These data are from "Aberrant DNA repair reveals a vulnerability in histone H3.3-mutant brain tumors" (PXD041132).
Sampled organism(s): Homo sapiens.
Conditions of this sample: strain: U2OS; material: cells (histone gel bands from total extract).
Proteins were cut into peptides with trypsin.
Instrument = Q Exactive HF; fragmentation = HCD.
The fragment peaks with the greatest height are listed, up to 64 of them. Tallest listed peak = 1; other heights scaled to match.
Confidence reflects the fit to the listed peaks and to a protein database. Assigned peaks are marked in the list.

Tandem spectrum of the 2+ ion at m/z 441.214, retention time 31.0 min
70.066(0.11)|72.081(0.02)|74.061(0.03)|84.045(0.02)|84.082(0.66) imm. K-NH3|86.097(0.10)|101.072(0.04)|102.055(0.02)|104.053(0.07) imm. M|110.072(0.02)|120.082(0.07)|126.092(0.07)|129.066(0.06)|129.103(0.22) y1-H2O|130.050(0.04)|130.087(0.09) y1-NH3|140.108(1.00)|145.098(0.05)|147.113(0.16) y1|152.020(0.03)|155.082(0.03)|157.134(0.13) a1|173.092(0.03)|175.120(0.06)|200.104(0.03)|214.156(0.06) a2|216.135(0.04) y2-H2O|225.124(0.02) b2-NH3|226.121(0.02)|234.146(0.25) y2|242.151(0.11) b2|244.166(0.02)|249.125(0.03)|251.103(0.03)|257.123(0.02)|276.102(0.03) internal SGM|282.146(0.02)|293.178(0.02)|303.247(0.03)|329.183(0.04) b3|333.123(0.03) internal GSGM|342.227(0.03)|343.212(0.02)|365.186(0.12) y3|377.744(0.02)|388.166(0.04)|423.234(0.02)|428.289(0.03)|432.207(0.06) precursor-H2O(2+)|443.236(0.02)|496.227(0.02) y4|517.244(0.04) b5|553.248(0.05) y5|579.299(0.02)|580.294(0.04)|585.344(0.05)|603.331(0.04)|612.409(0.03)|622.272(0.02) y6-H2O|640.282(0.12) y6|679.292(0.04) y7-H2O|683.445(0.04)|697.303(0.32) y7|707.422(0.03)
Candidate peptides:
* K[Propionyl]GSGMMSK (likely)
* [Propionyl]-KGSGMMSK (unlikely)
Same sequence; the site is what is uncertain.
Taxon: Homo sapiens
Measured neutral mass: 880.413 Da